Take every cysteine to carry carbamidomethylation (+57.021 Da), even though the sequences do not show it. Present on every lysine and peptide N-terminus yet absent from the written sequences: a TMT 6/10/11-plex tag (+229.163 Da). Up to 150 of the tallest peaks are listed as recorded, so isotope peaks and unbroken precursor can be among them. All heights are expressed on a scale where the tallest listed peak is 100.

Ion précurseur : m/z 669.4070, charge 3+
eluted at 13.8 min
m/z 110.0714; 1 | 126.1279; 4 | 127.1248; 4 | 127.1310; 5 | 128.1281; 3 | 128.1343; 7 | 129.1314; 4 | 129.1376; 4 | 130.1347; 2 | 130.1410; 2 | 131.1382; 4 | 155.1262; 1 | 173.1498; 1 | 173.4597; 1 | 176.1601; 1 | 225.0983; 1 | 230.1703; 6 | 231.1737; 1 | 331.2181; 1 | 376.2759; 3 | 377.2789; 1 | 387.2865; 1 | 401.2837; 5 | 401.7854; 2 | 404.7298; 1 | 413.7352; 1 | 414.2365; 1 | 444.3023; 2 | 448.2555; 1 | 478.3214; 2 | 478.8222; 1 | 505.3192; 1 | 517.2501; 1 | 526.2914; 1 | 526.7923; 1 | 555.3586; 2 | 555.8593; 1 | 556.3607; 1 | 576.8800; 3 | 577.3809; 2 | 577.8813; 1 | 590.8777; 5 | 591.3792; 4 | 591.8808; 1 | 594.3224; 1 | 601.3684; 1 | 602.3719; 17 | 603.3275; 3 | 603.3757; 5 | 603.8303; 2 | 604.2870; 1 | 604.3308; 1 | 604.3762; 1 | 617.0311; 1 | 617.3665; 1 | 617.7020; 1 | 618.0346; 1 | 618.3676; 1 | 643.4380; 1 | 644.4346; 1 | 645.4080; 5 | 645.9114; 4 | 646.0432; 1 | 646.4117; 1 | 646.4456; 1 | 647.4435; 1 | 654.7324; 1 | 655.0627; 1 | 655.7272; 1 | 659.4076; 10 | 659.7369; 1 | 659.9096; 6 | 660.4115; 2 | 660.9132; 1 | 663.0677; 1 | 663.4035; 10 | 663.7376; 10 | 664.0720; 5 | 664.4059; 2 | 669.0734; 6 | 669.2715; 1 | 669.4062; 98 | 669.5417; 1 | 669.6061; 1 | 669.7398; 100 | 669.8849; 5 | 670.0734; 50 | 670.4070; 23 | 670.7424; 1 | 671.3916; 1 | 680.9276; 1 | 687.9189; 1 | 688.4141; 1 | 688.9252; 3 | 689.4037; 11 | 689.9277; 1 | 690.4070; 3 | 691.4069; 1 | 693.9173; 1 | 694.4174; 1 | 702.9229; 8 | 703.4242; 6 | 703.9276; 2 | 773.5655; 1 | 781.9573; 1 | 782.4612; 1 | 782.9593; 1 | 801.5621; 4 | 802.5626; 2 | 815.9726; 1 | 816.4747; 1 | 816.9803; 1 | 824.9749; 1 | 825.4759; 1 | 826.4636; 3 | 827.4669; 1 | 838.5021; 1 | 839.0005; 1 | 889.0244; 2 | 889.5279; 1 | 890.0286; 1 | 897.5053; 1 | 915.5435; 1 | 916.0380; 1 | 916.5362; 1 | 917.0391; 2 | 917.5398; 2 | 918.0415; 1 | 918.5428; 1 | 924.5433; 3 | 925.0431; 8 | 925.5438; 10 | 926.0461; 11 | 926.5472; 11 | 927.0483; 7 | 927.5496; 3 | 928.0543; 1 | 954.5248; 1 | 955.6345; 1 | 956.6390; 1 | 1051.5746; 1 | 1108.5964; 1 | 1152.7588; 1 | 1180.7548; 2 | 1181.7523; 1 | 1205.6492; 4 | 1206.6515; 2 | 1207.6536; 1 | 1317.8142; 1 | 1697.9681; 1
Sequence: TLKPGPGAHSPEK
Match probability: 99%
Mods: only the fixed ones; Formula: C82[13C]12H155N20[15N]3O24; Calculated mass: 2005.1929 Da; Intensity explained: 81%; Cleavages seen: 12 of 12; Organism: Homo sapiens; Observed mass: 2005.199 Da; Residues the ladder does not order: none
Annotation:
110.0714 immonium H
126.1279 reporter ion
127.1248 reporter ion
127.1310 reporter ion
128.1281 reporter ion
128.1343 reporter ion
129.1314 reporter ion
129.1376 reporter ion
130.1347 reporter ion
130.1410 reporter ion
131.1382 reporter ion
225.0983 HS internal
230.1703 whole tag
231.1737 whole tag isotope
331.2181 b1
376.2759 y1
377.2789 y1 isotope
401.2837 b3^2
401.7854 b3^2 isotope
404.7298 y5-H2O^2
413.7352 y5^2
414.2365 y5^2 isotope
444.3023 b2
478.3214 b5^2
478.8222 b5^2 isotope
505.3192 y2
517.2501 PGPGAH internal
526.2914 y8^2
526.7923 y8^2 isotope
555.3586 b7^2
555.8593 b7^2 isotope
556.3607 b7^2 2nd isotope
590.8777 b8^2
591.3792 b8^2 isotope
591.8808 b8^2 2nd isotope
594.3224 y10-H2O^2
602.3719 y3
603.3275 y10^2
603.3757 y3 isotope
603.8303 y10^2 isotope
604.3308 y10^2 2nd isotope
659.4076 b9^2
659.9096 b9^2 isotope
660.4115 b9^2 2nd isotope
660.9132 b9^2 3rd isotope
663.4035 precursor-H2O^3
663.7376 precursor-H2O^3 isotope
664.0720 precursor-H2O^3 2nd isotope
664.4059 precursor-H2O^3 3rd isotope
669.4062 precursor^3
669.7398 precursor^3 isotope
670.0734 precursor^3 2nd isotope
670.4070 precursor^3 3rd isotope
671.3916 y4-H2O
689.4037 y4
690.4070 y4 isotope
691.4069 y4 2nd isotope
693.9173 b10-H2O^2
694.4174 b10-H2O^2 isotope
702.9229 b10^2
703.4242 b10^2 isotope
703.9276 b10^2 2nd isotope
773.5655 a3
781.9573 y11^2
782.4612 y11^2 isotope
782.9593 y11^2 2nd isotope
801.5621 b3
802.5626 b3 isotope
815.9726 b12^2
816.4747 b12^2 isotope
816.9803 b12^2 2nd isotope
826.4636 y5
827.4669 y5 isotope
838.5021 y12^2
839.0005 y12^2 isotope
897.5053 y6
954.5248 y7
955.6345 b5
956.6390 b5 isotope
1051.5746 y8
1108.5964 y9
1152.7588 a8
1180.7548 b8
1181.7523 b8 isotope
1205.6492 y10
1206.6515 y10 isotope
1207.6536 y10 2nd isotope
1317.8142 b9

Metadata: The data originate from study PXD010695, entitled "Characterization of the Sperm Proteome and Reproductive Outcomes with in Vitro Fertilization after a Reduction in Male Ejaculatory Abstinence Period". Biological source: Homo sapiens. Digestion enzyme: trypsin. Data were collected with HCD fragmentation on Orbitrap Fusion.